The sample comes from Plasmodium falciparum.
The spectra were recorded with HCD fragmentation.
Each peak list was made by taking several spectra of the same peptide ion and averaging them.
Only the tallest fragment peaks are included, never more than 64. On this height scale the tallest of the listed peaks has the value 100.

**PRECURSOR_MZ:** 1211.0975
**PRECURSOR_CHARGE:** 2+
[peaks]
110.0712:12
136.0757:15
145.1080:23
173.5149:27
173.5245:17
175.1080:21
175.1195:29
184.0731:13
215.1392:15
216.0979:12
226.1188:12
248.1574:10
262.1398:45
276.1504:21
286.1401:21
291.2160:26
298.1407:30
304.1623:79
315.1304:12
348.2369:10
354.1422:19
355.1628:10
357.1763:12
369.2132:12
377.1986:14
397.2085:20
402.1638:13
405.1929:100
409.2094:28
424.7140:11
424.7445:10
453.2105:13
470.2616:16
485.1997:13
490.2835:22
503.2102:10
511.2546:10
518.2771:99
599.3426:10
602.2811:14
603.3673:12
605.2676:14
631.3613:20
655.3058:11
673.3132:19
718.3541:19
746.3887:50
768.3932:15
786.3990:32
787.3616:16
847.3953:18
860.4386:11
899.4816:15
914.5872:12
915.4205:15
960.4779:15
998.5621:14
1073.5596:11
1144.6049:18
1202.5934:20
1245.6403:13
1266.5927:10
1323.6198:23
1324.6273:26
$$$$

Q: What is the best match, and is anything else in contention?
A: (itraq4)-MEILDNNW(ox)TALLELWDER
Posterior probability: 99%
Could also be: none close

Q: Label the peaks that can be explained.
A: y1 +R 175.1195, y2 +E 304.1623, y4 +WD 605.2676, y5 +L 718.3541, y6 +E 847.3953, y7 +L 960.4779, y8 +L 1073.5596, y9 +A 1144.6049, y10 +T 1245.6403, b1 +(itraq4)-M 276.1504, b2 +E 405.1929, b3 +I 518.2771, b4 +L 631.3613, b5 +D 746.3887, b6 +N 860.4386, y3-NH3 402.1638, a1 248.1574, a2 377.1986, a3 490.2835, a4 603.3673, prec-NH3++ 1202.5934, intact tag 145.1080

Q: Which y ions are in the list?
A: y1, y2, y4, y5, y6, y7, y8, y9 and y10.

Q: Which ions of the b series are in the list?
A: b1, b2, b3, b4, b5 and b6.

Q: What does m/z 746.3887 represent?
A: The peak at m/z 746.3887 is b5: the first 5 residues (MEILD), charge 1+.